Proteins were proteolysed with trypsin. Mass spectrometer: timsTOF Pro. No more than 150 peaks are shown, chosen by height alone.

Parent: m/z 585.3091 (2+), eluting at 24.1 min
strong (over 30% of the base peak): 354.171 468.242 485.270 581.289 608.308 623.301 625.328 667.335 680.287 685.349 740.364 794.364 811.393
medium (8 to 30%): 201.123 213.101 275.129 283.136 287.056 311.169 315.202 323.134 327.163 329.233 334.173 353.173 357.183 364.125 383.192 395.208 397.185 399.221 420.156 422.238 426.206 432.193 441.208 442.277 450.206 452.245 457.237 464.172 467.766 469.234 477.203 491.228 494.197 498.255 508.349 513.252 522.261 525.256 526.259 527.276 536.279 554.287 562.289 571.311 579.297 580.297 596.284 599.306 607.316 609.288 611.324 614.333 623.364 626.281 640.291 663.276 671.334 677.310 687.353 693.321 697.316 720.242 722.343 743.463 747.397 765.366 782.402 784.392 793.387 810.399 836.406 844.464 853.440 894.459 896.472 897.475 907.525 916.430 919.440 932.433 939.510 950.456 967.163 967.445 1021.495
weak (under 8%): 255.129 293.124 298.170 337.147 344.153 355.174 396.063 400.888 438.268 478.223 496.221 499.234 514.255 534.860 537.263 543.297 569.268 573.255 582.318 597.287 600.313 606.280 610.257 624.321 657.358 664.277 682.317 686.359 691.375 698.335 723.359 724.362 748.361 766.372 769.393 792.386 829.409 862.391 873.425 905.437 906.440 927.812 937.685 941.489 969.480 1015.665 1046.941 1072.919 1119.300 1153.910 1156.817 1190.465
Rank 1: DLLGATNPANAL (0.70)
Observed mass: 1168.604 Da
Fragment matches: 201.12 (a2), 344.15 (internal GATN), 399.22 (b4), 452.25 (b5-H2O), 468.24 (y5-NH3), 485.27 (y5), 571.31 (b6), 599.31 (y6), 600.31 (y6 isotope), 657.36 (a7), 667.34 (b7-H2O), 685.35 (b7), 765.37 (b8-NH3), 766.37 (b8-NH3 isotope), 782.40 (b8), 810.40 (y9-H2O), 811.39 (y9-NH3), 836.41 (b9-NH3), 853.44 (b9), 941.49 (y10), 950.46 (b10-NH3), 1021.50 (b11-NH3)